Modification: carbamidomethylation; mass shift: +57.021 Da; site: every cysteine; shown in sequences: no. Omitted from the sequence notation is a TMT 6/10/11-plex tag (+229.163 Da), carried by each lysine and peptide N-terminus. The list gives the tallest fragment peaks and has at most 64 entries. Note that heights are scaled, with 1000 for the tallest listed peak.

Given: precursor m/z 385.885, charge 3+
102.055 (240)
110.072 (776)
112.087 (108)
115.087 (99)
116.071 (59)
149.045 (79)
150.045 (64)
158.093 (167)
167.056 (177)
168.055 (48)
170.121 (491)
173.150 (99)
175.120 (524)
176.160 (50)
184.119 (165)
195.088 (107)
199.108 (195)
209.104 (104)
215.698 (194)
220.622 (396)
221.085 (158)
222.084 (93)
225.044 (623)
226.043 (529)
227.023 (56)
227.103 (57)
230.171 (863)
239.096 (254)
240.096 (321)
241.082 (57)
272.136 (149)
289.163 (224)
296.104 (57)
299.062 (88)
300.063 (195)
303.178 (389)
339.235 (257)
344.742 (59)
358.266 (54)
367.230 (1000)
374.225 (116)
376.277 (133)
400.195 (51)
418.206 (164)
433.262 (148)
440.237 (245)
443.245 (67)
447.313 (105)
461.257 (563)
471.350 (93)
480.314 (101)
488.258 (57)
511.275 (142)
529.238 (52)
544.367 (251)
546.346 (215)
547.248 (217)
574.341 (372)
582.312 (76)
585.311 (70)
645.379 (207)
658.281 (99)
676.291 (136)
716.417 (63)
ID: GSSLAAHGAR (very high)
Chemical formula: C45[13C]4H83N16[15N]O15
Calculated monoisotopic mass: 1154.6359 Da
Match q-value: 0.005
Protein: Lysine-specific demethylase PHF2 (PHF2, O75151)
Precursor neutral mass: 1154.633 Da
Peak annotations:
y1 175.12
y3 303.18
y4 440.24
y4 2+ 220.62
y5 511.28
y6 582.31
b2 374.23
b3 461.26
b4 574.34
b5 645.38
b6 716.42
y1-NH3 158.09
b3-H2O 443.25
a3 433.26
a4 546.35
imm. H 110.07
imm. R-NH3 112.09
tag ion 230.17

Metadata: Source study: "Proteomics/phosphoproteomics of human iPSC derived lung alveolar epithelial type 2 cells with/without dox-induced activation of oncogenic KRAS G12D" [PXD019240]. Species sampled: Homo sapiens. The enzyme used for digestion was trypsin. MS/MS acquired on Q Exactive HF-X. These are deconvoluted peaks, so an ion of higher charge, the precursor included, can appear at its 1+ m/z.